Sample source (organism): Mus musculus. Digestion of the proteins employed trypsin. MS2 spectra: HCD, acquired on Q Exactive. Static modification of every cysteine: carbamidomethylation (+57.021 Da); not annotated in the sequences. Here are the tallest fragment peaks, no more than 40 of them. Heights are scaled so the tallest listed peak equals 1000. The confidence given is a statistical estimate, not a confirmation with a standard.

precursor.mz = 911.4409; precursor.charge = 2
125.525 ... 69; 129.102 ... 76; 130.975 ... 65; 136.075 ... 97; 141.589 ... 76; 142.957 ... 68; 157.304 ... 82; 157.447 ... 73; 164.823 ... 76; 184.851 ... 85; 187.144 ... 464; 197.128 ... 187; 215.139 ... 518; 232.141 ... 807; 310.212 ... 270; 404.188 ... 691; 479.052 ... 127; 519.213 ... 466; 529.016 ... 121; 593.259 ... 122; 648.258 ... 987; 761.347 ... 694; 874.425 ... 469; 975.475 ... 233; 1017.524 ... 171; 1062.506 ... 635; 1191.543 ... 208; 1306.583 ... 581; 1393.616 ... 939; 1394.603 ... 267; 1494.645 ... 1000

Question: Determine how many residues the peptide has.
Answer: 17 residues long.

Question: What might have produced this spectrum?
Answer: LTLTSDESTLIEDGN[Deamidated]GR - very strong

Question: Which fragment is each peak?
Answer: 232.141 y(2), 404.188 y(4), 519.213 y(5), 648.258 y(6), 761.347 y(7), 874.425 y(8), 975.475 y(9), 1062.506 y(10), 1191.543 y(11), 1306.583 y(12), 1393.616 y(13), 1494.645 y(14), 215.139 b(2), 197.128 b(2)-H2O, 310.212 b(3)-H2O, 187.144 a(2)